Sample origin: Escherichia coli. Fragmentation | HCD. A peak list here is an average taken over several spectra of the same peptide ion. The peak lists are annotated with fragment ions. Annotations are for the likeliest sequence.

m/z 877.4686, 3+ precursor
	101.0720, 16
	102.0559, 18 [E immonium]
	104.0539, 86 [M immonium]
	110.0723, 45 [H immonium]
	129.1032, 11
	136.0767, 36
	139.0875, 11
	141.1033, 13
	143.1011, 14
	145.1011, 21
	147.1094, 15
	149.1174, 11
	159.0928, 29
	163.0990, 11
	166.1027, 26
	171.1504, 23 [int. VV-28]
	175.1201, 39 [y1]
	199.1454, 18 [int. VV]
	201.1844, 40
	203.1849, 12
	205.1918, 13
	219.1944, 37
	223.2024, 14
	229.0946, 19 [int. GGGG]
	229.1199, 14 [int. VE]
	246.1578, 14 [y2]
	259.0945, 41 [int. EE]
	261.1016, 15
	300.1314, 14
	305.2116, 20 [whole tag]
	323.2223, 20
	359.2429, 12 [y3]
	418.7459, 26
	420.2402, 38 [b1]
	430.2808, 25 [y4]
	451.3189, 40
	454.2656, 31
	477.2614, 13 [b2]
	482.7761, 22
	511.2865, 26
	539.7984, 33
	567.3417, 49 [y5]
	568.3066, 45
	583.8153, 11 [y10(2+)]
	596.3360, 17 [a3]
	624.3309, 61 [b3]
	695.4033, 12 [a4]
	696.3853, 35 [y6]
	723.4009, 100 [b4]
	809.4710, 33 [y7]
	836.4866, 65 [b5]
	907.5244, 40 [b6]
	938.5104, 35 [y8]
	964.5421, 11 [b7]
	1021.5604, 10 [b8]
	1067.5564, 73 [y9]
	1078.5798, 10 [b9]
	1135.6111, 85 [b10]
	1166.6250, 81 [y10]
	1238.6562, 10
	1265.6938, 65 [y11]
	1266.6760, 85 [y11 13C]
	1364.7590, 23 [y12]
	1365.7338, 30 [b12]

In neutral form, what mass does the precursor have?
From (m/z − 1.00728) × 3 we get 2629.384 Da.

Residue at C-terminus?
Arginine, i.e. R.

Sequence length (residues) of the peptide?
Number of residues: 23.

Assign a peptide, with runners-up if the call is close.
(+304.21)-DGFVIAGGGGMVVVEELEHALAR
Reliability: very high
Close rivals: -

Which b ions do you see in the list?
b1, b2, b3, b4, b5, b6, b7, b8, b9, b10 and b12.